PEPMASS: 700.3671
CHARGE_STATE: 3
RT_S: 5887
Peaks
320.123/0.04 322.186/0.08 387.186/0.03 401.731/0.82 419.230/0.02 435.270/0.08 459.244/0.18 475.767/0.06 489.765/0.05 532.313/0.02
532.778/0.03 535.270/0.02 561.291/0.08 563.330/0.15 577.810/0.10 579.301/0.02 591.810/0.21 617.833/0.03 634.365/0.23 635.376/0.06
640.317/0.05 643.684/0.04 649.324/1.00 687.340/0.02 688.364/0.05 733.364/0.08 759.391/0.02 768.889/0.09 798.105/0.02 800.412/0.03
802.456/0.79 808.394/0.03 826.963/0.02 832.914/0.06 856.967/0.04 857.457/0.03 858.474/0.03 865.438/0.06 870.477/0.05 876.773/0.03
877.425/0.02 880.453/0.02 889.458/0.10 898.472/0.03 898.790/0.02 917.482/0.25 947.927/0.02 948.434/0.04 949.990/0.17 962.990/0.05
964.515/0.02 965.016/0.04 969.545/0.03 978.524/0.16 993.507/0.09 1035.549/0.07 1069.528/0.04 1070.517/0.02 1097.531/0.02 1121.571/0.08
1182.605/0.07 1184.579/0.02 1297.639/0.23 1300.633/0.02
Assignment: ISGEIDHILGFDPAAQIFR
Probability: 0.99
Mods: none | Monoisotopic mass: 2098.0847 Da | Backbone bonds with an ion: 14 of 18 | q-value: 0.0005 | Observed mass: 2098.079 Da | Stretches of unproven order: G3-E4, D6-I8, P13-A14
Fragment assignments:
internal GFD 320.123
y2 322.186
b4 387.186
y7^2+ 401.731
y3 435.270
y8^2+ 459.244
b9^2+ 489.765
y9^2+ 532.778
y10^2+ 561.291
y4 563.330
b11^2+ 591.810
y11^2+ 617.833
y5 634.365
b12-H2O^2+ 640.317
b12^2+ 649.324
b14^2+ 733.364
b15^2+ 768.889
y14^2+ 800.412
y7 802.456
b16^2+ 832.914
b8 865.438
b17-H2O^2+ 880.453
b17^2+ 889.458
y8 917.482
y17^2+ 949.990
b18^2+ 962.990
b9 978.524
y18^2+ 993.507
b10 1035.549
y10 1121.571
b11 1182.605
b12 1297.639

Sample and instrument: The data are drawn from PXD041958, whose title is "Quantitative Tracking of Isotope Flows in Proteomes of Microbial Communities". Chemoautotrophic acid mine drainage biofilms grown in laboratory bioreactors with (15NH4)2SO4 as nitrogen source; whole-cell protein extract digested and analysed by LC-MS/MS on an LTQ Orbitrap Velos with Orbitrap MS2. The sample: organism: acid mine drainage microbial community; material: biofilm; time: time point 0; setting: laboratory bioreactor, 40 °C, aerobic. The digest was prepared with trypsin. Fragmentation was carried out by CID, with LTQ Orbitrap Velos as the instrument.